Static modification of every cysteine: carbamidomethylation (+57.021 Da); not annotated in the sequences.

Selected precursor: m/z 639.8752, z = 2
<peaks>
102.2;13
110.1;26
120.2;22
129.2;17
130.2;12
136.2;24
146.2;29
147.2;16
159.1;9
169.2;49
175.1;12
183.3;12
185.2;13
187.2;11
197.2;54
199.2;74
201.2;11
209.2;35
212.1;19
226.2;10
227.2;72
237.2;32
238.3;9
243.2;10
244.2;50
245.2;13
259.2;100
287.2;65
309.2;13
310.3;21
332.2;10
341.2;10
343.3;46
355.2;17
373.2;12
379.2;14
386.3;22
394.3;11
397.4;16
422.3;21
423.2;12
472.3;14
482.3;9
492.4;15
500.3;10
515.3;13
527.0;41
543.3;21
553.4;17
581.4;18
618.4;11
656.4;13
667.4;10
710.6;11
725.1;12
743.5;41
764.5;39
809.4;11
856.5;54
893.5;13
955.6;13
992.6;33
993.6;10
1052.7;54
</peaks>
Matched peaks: y2 +PK at 244.2 | y3 +E at 373.2 | y4 +V at 472.3 | y5 +A at 543.3 | y6 +I at 656.4 | y7 +S at 743.5 | y8 +I at 856.5 | y9 +V at 955.6 | y10 +P at 1052.7 | y10++ at 527.0 | b2 +PE at 227.2 | b4 +PV at 423.2 | y1-H2O at 129.2 | y2-H2O at 226.2 | y3-H2O at 355.2 | a2 at 199.2
Peptide call: PEPVISIAVEPK, probability 90%
PTMs: none
Mass error: +10.0 ppm
Share of listed intensity explained: 34%
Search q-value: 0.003
Observed mass: 1277.736 Da
Residues whose order the peaks leave open: P1-E2, P11-K12

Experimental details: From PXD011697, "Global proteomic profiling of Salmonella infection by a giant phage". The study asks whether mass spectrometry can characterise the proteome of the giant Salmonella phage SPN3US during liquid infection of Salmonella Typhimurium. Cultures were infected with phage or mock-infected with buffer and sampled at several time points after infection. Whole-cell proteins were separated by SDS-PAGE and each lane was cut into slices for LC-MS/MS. The proteins were cleaved with trypsin. These spectra were measured on Orbitrap Fusion Lumos. Fragment m/z values are accurate only to about 0.5.